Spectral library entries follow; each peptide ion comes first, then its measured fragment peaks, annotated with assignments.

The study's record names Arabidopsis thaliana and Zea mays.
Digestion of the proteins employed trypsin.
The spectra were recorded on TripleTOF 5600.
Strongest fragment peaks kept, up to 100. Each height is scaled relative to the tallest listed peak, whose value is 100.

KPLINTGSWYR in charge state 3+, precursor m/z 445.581
129.104,24%
199.188,24%
215.130,18%
226.167,31% "b2"
245.186,25%
262.639,29% "y3++"
274.134,24%
306.159,24% "y4++"
338.206,31%
339.196,13%
433.918,12%
439.575,47% "precursor-H2O+++"
439.594,24%
452.332,77% "b4"
524.248,29%
524.266,88% "y3"
524.287,35%
547.314,29%
549.335,47% "b5-NH3"
566.373,42% "b5"
611.285,100% "y4"
611.316,59%
649.425,19% "b6-H2O"
650.296,30% "y5-H2O"
663.321,18%
668.316,61% "y5"
675.364,84%
724.436,53% "b7"
751.351,12% "y6-H2O"
760.393,12%
769.385,29% "y6"
770.359,12%
791.379,12%
793.477,12% "b8-H2O"
794.455,12% "b8-NH3"
811.488,18% "b8"
831.354,12%
865.377,19% "y7-H2O"
889.525,59%
960.495,18%
978.469,18% "y8-H2O"
995.560,12%
Probability: 99%